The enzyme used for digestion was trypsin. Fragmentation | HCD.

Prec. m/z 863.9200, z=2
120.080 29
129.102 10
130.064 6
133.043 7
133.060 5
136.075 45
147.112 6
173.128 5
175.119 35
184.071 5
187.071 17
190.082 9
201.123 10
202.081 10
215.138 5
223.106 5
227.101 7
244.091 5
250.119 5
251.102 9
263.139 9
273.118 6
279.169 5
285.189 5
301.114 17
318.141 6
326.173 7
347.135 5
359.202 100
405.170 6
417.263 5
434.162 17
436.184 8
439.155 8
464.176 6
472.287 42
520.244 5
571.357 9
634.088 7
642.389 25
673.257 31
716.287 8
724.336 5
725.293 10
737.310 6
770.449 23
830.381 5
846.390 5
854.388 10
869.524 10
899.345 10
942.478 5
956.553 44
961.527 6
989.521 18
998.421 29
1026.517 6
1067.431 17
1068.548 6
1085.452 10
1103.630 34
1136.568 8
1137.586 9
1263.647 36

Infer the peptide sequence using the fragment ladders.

Neutral precursor mass: 1725.825 Da, from m/z 863.9200 at charge 2+.

y series, C-terminal residue first, counted from water plus a proton (19.018):
y1 175.119: +156.101 = R
y3 359.202: +184.083 = possibly P + S
y4 472.287: +113.085 = L/I
y5 571.357: +99.070 = V
y6 642.389: +71.032 = A
y7 770.449: +128.060 = Q
y8 869.524: +99.075 = V
y9 956.553: +87.029 = S
y10 1103.630: +147.077 = F
y11 1263.647: +160.017 = C(+57.02)
Last y ion to whole peptide (MH+): 463.19 = a gap of unknown composition

The b series goes from the N-terminus, and its starting value is a proton (1.007):
b? 187.071: +186.064 = possibly W, or A + D, or E + G
b? 301.114: +114.043 = N
b? 464.176: +163.062 = Y

That gives (186.064 Da)NYC[Carbamidomethyl]FSVQAVL(184.083 Da)R; these steps do not settle the rest. L = Leu or Ile.

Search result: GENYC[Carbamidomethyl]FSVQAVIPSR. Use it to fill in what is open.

GE weighs 186.064, for the gap of 186.064.
PS weighs 184.085, for the gap of 184.083.
Whole peptide: calculated 1725.814 Da, measured 1725.825.

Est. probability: 0.90
Interpreted peaks: 175.119 y_1+ | 359.202 y_3+ | 472.287 y_4+ | 571.357 y_5+ | 642.389 y_6+ | 770.449 y_7+ | 869.524 y_8+ | 956.553 y_9+ | 1103.630 y_10+ | 1263.647 y_11+ | 187.071 b_2+ | 301.114 b_3+ | 464.176 b_4+ | 1067.431 b_9-H2O+ | 273.118 a_3+ | 436.184 a_4+ | 244.091 internal-EN | 120.080 imm F | 133.043 imm C(cam) | 136.075 imm Y